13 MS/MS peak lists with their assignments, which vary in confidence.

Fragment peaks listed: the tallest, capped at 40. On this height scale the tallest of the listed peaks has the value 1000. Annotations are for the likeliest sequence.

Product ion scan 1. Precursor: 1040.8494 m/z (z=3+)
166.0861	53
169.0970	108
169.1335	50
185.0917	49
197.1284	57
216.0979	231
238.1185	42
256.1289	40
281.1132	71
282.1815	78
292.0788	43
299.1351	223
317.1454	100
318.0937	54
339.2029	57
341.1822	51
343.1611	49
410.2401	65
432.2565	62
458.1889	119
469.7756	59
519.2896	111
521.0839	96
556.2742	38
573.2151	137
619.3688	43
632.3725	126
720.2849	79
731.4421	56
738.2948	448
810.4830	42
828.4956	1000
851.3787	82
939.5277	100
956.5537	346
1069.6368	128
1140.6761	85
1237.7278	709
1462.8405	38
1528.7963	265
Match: unidentified

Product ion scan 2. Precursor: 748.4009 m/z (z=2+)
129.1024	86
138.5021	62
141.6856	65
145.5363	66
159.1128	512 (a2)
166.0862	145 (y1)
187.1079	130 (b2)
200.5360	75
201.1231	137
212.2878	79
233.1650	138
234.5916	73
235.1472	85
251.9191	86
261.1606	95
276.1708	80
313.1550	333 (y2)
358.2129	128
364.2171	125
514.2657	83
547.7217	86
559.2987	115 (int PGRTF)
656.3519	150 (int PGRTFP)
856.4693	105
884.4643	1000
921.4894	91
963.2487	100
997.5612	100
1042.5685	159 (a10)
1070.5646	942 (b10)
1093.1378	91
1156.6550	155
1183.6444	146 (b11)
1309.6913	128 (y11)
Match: SVPGRTFPVEIFF (fairly confident)
Mods: none; Backbone bonds with an ion: 4 of 12; Source protein: Pre-mRNA-splicing factor ATP-dependent RNA helicase ddx-15 (ddx-15, Q20875); Location: 255-267

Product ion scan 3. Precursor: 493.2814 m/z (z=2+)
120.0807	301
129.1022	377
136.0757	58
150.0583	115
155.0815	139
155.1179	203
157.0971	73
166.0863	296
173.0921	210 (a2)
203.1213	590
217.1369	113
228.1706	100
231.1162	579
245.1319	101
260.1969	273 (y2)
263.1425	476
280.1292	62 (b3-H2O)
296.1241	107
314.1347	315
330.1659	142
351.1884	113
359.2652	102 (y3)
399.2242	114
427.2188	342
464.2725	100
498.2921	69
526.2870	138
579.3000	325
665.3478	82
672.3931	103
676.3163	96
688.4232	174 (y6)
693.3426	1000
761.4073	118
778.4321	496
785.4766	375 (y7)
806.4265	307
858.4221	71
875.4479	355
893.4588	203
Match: EAPSEIVKL (fairly confident)
Mods: none; Backbone bonds with an ion: 4 of 8; Source protein: BIG2 domain-containing protein (npp-12, P91495); Location: 183-191

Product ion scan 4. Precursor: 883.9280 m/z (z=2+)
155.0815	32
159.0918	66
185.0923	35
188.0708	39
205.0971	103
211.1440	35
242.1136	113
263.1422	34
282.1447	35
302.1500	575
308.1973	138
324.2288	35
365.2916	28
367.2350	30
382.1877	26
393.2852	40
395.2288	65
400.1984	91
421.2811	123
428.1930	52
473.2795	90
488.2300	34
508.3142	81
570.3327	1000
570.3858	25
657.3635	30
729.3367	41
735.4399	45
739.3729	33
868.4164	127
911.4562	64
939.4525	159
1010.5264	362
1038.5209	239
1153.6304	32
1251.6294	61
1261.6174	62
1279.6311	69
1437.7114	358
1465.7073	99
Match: unidentified

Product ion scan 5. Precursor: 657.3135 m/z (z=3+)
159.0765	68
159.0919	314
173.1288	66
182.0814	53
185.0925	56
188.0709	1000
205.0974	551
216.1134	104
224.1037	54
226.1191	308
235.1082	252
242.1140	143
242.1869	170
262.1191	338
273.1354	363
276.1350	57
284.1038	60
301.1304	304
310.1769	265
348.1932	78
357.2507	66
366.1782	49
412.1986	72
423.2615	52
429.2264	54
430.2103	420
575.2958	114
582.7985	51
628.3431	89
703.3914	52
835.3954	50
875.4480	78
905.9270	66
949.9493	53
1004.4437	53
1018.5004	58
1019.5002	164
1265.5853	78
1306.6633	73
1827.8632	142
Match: no reliable match

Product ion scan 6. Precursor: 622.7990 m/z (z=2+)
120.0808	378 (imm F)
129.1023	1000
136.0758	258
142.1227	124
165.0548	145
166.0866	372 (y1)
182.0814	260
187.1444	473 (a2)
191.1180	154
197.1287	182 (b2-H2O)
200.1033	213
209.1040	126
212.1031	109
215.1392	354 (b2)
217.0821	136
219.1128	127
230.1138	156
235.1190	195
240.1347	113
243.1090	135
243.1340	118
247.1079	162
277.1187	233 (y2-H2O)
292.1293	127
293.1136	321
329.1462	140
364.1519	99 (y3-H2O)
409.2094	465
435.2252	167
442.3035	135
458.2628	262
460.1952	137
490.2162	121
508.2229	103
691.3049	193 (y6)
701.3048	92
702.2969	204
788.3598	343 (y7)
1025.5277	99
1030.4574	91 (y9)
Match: LTQNPHATSEF (fairly confident)
Mods: none; Backbone bonds with an ion: 4 of 10; Source protein: Uncharacterized protein T19C3.5 (T19C3.5, Q10011); Location: 238-248

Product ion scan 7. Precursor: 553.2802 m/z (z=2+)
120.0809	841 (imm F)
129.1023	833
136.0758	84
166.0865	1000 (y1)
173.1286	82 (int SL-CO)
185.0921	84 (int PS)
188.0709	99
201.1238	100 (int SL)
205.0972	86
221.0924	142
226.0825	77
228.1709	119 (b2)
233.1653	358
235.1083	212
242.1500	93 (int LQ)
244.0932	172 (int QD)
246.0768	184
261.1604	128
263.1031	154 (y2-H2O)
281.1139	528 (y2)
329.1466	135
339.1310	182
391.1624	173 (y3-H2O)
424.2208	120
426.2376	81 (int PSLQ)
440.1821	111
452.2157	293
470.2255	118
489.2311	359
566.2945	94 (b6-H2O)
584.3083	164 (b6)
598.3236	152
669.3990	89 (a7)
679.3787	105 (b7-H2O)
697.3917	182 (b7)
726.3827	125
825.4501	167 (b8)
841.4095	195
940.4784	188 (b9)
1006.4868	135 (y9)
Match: VKDGPSLQDF (confident)
Mods: none; Backbone bonds with an ion: 6 of 9; Source protein: Lipoyl synthase, mitochondrial (lias-1, Q21452); Location: 21-30

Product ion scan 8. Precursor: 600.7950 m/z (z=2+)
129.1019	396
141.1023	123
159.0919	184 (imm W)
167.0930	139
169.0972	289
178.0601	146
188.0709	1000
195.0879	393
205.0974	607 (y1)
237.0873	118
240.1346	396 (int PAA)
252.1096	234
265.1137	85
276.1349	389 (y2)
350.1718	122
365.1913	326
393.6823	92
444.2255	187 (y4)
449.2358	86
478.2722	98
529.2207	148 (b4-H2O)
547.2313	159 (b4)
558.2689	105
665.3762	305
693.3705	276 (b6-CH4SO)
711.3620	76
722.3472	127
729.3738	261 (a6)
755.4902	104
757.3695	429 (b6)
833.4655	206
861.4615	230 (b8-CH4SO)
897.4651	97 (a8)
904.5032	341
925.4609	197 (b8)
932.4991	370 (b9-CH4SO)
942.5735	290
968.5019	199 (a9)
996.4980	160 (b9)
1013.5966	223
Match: ENRM(ox)PLPAAW (fairly confident)
Mods: oxidation on M4; Backbone bonds with an ion: 4 of 9; Source protein: MYG1 protein C27H6.8 (C27H6.8, O17606); Location: 273-282

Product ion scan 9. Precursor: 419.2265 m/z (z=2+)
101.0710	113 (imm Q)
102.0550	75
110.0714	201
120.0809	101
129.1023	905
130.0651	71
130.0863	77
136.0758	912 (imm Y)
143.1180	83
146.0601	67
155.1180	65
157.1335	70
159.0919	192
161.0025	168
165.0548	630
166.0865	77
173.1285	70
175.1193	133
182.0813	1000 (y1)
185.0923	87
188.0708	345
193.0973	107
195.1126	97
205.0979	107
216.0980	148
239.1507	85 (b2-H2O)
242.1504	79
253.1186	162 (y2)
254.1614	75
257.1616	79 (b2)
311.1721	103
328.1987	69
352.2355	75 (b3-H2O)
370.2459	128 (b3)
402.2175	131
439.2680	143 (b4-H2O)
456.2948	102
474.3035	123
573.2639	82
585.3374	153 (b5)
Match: KQISQAY (leaning)

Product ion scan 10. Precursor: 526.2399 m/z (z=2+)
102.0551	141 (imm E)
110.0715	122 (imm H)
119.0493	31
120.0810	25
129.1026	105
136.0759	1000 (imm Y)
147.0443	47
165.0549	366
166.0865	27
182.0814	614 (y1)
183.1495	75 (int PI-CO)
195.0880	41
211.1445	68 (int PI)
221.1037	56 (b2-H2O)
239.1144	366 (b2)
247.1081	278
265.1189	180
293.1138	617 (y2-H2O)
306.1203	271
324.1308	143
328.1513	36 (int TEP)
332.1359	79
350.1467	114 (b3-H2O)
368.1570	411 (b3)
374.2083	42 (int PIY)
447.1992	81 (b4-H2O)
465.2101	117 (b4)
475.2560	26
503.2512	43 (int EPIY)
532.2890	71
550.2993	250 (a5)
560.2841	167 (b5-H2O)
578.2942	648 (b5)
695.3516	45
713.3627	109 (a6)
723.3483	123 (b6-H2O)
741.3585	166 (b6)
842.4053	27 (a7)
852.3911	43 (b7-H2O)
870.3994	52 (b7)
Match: HTEPIYEY (confident)
Mods: none; Backbone bonds with an ion: 6 of 7; Source protein: Alanine--glyoxylate aminotransferase 2, mitochondrial (CELE_T09B4.8, O02158); Location: 79-86

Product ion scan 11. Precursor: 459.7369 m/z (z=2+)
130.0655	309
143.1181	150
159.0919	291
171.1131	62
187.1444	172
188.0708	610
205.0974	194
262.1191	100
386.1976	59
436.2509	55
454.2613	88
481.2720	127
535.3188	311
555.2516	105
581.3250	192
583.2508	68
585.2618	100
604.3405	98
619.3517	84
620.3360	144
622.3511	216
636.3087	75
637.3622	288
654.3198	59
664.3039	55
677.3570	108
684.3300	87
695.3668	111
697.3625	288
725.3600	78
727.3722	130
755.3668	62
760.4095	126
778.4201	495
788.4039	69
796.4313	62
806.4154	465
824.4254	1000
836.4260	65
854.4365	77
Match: unassigned

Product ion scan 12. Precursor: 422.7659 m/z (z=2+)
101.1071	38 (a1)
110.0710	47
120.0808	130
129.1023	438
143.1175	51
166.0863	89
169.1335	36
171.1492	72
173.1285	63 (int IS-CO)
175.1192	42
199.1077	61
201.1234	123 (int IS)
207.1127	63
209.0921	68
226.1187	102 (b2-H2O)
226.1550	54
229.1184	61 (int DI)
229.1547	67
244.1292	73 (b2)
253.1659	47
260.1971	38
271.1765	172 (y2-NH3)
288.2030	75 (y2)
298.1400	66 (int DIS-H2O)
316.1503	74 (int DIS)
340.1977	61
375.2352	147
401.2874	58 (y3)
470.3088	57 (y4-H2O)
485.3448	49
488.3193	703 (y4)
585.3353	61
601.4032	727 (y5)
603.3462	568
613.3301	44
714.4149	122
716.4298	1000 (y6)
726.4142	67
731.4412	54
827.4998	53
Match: KDISIRL (leaning) / KDISLLR (doubtful)
More than one sequence is compatible with the scan.

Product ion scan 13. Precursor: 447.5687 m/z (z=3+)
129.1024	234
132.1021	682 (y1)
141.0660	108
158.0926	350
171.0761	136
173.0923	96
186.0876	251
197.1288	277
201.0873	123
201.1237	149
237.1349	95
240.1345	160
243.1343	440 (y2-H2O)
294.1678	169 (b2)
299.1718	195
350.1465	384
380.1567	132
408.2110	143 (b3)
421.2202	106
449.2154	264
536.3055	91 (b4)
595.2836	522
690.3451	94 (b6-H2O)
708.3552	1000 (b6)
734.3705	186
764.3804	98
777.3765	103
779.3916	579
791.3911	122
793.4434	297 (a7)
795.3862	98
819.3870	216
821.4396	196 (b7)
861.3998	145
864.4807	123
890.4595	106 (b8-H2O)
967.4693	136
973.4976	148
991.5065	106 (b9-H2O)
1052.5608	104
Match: RHNKGDISTAEL (confident)
Mods: none; Backbone bonds with an ion: 6 of 11; Source protein: Succinate dehydrogenase [ubiquinone] flavoprotein subunit, mitochondrial (sdha-1, Q09508); Location: 482-493

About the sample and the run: Biological source: Caenorhabditis elegans. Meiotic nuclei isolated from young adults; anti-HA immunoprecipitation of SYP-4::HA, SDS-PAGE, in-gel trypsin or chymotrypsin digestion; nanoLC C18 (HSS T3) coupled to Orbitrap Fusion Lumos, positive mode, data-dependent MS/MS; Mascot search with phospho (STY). The sample was digested using chymotrypsin.